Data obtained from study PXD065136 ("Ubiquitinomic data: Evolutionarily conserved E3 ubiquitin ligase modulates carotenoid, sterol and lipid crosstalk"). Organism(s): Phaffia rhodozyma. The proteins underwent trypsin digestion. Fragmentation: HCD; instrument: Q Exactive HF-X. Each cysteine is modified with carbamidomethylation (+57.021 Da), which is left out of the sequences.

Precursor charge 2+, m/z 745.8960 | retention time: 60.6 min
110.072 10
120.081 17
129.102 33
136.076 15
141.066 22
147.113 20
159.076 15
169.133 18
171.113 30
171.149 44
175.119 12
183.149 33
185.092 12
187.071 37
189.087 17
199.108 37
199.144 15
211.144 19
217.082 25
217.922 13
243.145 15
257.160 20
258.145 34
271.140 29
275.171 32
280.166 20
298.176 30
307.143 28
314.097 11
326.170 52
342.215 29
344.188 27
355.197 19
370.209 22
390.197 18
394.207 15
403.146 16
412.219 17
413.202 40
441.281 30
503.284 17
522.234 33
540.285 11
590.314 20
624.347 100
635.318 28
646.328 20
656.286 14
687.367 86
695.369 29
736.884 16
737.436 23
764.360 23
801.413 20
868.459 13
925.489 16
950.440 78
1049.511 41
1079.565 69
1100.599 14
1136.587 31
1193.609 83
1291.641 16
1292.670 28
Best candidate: TPVGGPGGMLPPTGPR 99%
Modified residues: none; Elemental formula: C65H107N19O19S; Precursor mass error: +4.2 ppm; Cleavages seen: 9 of 15; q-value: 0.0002; From protein: RNA helicase (A0A0F7SFJ3); Protein positions: 1608-1623; Neutral mass: 1489.777 Da; Residues the ladder does not order: P6-G7, G8-M9, P11-P15
Peaks accounted for:
| m/z | ion |
|---|---|
| 171.113 | a2 |
| 175.119 | y1 |
| 199.108 | b2 |
| 280.166 | b3-H2O |
| 298.176 | b3 |
| 355.197 | b4 |
| 394.207 | b5-H2O |
| 412.219 | b5 |
| 540.285 | y11++ |
| 624.347 | y6 |
| 695.369 | y15++ |
| 736.884 | prec-H2O++ |
| 737.436 | y7 |
| 925.489 | y9 |
| 1079.565 | y11 |
| 1136.587 | y12 |
| 1193.609 | y13 |
| 1292.670 | y14 |